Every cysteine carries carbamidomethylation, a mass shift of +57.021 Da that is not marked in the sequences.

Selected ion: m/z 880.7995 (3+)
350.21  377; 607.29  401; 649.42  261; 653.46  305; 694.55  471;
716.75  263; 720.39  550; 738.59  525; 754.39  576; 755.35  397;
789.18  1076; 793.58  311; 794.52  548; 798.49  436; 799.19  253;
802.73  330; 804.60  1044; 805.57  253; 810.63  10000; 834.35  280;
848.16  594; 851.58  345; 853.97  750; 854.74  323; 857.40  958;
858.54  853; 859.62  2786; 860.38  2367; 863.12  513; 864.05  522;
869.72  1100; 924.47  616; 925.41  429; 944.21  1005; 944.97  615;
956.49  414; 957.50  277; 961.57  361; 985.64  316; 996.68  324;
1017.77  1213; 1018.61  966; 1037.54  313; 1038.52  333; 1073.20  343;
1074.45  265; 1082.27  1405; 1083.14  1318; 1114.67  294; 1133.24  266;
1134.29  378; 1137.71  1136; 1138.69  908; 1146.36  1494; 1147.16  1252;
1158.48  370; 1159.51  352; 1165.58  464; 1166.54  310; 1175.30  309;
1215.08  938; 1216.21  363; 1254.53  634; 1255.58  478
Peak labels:
| m/z | ion |
|---|---|
| 649.42 | y6 |
| 720.39 | y7 +A |
| 857.40 | y8 +H |
| 956.49 | y9 +V |
| 1158.48 | y11 +TT |
| 653.46 | y12^2+ +M(+15.99) |
| 738.59 | y14^2+ +GL |
| 944.21 | y18^2+ |
| 1017.77 | y19^2+ +F |
| 1082.27 | y20^2+ +E |
| 1146.36 | y21^2+ +Q |
| 1215.08 | y22^2+ +H |
| 350.21 | b3 +VIH |
| 607.29 | b5 +QE |
| 754.39 | b6 +F |
| 924.47 | b8 +GI |
| 1037.54 | b9 +L |
| 1165.58 | b10 +Q |
| 996.68 | b18^2+ |
| 1133.24 | b21^2+ +TTA |
| 925.41 | b8 13C |
| 957.50 | y9 13C |
| 1166.54 | b10 13C |
Call: VIHQEFGILQGLM(+15.99)TTVHATTATQK - 0.99
Mods: oxidation on M13 | Elemental formula: C116H190N32O36S | Calculated mass: 2639.3741 Da | Taxon: Ceratopteris richardii

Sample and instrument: The sample was obtained from Ceratopteris richardii. The enzyme used for digestion was trypsin. Acquisition instrument: Orbitrap Fusion. Expect fragment mass errors of up to 0.5 m/z.